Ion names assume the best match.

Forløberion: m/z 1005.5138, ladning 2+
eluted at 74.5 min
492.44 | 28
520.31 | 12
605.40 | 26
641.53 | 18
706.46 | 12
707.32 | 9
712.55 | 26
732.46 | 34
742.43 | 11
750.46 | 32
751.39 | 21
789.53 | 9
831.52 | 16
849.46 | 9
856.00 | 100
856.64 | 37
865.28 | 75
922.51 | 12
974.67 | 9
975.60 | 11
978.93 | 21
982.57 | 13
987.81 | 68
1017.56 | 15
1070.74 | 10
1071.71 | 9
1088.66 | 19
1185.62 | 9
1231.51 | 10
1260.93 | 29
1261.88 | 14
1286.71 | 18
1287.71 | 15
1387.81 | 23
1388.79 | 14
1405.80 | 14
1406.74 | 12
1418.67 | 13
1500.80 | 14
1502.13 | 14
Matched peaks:
492.44,b5
605.40,b6
706.46,b7
732.46,y7-H2O
750.46,y7
789.53,b8-H2O
831.52,y8-H2O
849.46,y8
865.28,y17++
922.51,b9
975.60,b10-H2O
1017.56,y10
1070.74,y11-H2O
1088.66,y11
1185.62,y12-H2O
1260.93,b13
1261.88,b13 M+1
1286.71,y13-H2O
1387.81,y14-H2O
1405.80,y14
1406.74,y14 M+1
1500.80,y15-H2O
Candidates, best first:
#1 [Gln->pyro-Glu]-QAVPLLTTDAPAVGTGMEQK (0.90)
Formula: C87H144N22O30S | Explained intensity: 51% | Bonds covered: 8 of 19 | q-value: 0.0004 | Source protein: DNA-directed RNA polymerase subunit beta (rpoB, A0A1M5ZRY5) | Protein positions: 676-695

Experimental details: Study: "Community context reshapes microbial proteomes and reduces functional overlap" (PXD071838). Peptides were generated by digestion with trypsin. Fragmentation technique: CID. Fragment m/z values are accurate only to about 0.5.